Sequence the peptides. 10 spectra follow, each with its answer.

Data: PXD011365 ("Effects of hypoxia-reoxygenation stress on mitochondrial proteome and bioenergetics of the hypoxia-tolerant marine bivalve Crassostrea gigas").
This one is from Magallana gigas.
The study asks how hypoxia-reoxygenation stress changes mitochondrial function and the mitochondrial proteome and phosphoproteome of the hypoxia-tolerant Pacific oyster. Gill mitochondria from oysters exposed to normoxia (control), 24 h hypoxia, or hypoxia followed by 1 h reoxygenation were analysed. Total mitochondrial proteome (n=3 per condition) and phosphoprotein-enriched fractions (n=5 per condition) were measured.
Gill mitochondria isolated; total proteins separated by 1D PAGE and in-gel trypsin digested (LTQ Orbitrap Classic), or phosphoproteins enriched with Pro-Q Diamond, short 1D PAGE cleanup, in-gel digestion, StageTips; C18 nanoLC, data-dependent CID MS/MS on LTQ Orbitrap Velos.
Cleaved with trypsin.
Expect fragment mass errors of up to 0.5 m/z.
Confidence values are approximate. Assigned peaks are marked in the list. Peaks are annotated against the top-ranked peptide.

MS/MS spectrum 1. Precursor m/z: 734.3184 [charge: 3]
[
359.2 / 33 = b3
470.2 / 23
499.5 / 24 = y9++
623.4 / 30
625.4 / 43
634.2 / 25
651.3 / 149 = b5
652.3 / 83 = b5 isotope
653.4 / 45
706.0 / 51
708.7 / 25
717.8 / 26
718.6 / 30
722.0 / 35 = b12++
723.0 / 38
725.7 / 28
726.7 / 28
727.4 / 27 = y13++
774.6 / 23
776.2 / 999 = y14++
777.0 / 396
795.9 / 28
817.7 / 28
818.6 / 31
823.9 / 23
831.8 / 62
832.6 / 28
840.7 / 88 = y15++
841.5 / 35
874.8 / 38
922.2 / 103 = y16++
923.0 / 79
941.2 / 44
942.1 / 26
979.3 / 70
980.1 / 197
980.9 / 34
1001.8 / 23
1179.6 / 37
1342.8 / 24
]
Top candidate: GWDYEPPDDETHVGADIER
Confidence in the match: 0.90
Formula: C95H133N25O36
Backbone bonds with an ion: 6 of 18

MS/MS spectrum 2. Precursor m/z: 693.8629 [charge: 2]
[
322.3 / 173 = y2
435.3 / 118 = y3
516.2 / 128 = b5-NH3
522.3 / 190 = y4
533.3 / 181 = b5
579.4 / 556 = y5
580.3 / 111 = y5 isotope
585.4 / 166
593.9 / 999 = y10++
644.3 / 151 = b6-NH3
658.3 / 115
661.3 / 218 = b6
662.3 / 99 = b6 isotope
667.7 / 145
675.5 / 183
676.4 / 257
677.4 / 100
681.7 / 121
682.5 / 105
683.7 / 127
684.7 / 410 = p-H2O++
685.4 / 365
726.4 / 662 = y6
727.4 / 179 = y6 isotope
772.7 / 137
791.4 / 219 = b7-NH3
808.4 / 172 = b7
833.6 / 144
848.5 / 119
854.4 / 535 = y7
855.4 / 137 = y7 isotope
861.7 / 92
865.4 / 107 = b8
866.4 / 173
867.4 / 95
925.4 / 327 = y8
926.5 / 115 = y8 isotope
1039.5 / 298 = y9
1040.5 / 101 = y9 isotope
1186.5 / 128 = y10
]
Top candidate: SLFNAQFGSIFR
Confidence in the match: 0.99
Formula: C65H95N17O17
Backbone bonds with an ion: 9 of 11

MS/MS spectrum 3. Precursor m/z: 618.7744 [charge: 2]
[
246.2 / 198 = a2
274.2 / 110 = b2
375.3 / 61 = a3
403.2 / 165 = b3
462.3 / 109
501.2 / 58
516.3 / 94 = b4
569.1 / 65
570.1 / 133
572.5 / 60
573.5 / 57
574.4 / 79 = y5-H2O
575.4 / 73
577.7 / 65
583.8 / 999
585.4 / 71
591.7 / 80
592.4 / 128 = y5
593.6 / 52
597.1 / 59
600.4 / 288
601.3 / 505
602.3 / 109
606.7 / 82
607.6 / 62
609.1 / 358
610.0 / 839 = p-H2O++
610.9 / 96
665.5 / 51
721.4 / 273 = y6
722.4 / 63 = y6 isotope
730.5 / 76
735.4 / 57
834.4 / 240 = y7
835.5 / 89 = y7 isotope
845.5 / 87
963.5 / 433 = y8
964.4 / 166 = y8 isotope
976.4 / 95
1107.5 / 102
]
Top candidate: C[Carbamidomethyl]IEIEDNDTK
Confidence in the match: 0.90
Formula: C49H81N13O22S
Backbone bonds with an ion: 4 of 9

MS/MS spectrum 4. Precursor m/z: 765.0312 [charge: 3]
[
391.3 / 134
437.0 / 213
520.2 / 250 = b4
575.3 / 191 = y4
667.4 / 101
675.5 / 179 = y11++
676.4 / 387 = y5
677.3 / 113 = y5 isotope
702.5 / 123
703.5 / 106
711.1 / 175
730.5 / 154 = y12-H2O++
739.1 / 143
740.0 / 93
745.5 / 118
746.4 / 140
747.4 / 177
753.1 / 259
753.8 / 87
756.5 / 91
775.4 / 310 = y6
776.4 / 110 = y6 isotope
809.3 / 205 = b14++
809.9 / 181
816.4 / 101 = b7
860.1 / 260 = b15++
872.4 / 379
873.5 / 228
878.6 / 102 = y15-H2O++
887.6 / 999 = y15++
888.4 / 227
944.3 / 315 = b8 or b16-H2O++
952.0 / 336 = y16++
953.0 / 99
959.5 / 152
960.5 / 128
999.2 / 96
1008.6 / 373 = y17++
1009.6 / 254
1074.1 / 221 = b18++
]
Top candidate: NYIEPQAQC[Carbamidomethyl]ADDLVTWLEK
Confidence in the match: 0.99
Formula: C101H153N25O34S
Backbone bonds with an ion: 9 of 18

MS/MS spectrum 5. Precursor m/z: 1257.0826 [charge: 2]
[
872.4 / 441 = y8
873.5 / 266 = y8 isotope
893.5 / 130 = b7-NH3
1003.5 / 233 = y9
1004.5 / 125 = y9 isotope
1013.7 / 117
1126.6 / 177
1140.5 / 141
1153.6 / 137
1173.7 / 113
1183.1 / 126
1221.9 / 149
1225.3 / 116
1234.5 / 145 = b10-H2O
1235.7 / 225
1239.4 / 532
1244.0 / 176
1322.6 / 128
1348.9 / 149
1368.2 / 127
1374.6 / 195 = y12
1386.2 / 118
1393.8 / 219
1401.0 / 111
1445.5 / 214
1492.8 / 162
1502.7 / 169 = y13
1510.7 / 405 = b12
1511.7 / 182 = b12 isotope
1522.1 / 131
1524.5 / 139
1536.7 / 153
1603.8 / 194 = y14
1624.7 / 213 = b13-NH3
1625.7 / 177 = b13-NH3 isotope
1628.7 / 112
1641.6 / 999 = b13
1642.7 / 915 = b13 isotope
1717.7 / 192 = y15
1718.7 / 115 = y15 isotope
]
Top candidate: DIEQFYNTQIEEMPMNVADLI
Confidence in the match: 0.90
Formula: C110H169N25O38S2
Backbone bonds with an ion: 6 of 20

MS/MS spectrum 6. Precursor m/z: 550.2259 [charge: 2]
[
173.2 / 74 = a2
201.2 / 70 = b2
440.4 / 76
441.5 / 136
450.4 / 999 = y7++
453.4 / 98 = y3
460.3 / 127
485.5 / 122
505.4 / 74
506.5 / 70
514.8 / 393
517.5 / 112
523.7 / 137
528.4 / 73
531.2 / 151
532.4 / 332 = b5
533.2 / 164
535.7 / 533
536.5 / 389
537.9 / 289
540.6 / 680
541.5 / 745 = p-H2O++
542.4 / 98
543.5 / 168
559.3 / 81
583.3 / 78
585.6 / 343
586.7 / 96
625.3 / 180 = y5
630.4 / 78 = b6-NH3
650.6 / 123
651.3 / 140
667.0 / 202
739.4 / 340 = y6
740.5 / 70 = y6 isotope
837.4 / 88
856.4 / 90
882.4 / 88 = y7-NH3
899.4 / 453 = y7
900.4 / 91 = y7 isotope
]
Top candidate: SLC[Carbamidomethyl]NGDYDR
Confidence in the match: 0.99
Formula: C43H66N14O18S
Backbone bonds with an ion: 5 of 8

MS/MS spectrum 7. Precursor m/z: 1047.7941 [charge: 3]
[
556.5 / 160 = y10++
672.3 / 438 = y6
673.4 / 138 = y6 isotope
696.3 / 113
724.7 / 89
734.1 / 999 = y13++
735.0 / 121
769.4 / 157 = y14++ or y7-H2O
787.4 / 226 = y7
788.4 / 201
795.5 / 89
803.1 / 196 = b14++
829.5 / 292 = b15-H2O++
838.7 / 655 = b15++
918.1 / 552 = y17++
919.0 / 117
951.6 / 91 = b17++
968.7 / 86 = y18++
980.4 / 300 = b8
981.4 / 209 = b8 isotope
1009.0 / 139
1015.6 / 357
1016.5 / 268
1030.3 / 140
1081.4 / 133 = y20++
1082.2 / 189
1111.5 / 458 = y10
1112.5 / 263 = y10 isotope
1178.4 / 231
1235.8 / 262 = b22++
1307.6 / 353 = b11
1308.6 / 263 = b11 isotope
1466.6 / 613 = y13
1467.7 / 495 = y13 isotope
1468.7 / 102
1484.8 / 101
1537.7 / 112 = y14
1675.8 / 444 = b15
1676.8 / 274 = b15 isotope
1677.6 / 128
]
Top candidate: RGYDEEETPETPEAAPEEPQVDPEEAAR
Confidence in the match: 0.90
Formula: C131H197N35O55
Backbone bonds with an ion: 9 of 27

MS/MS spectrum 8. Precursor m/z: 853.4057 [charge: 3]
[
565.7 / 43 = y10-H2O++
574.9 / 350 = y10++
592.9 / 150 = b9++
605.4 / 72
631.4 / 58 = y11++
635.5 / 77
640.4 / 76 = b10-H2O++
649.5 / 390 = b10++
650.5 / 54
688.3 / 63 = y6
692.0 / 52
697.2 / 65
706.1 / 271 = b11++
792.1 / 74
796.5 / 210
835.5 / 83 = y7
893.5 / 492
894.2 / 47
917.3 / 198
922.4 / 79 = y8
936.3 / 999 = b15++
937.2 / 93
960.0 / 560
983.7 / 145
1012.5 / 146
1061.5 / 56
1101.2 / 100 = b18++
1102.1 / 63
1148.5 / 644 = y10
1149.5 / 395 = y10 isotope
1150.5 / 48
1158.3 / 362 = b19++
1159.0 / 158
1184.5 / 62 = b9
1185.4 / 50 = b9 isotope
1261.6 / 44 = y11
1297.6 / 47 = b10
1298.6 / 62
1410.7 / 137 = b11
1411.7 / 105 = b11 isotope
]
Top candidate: WFDKDTVYEILPESFQDSNPK
Confidence in the match: 0.90
Formula: C118H168N26O38
Backbone bonds with an ion: 8 of 20

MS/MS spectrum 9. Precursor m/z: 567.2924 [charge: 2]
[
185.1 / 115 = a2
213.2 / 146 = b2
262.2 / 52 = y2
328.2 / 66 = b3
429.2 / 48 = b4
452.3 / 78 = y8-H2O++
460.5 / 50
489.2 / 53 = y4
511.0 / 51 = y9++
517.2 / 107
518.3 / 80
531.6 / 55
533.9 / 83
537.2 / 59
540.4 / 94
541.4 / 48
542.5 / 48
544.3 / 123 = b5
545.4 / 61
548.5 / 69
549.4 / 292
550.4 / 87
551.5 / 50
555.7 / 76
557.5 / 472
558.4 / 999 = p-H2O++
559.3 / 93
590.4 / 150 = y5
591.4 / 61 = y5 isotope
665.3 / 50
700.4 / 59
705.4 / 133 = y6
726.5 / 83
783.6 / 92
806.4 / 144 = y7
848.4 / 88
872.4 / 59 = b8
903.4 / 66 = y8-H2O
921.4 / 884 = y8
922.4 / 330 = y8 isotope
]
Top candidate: LVDTDTNLSR
Confidence in the match: 0.99
Formula: C46H80N14O19
Backbone bonds with an ion: 7 of 9

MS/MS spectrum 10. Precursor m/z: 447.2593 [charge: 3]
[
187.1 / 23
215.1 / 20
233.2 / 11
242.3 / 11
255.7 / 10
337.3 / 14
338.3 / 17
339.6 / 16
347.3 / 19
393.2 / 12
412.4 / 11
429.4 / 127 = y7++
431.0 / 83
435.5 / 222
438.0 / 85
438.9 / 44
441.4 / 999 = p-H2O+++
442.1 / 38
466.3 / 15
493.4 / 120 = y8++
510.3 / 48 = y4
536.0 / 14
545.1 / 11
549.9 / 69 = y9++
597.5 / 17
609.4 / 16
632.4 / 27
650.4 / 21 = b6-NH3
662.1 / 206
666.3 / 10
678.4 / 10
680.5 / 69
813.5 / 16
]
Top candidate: QLLKPSYYLSK
Confidence in the match: 0.99
Formula: C64H102N14O17
Backbone bonds with an ion: 4 of 10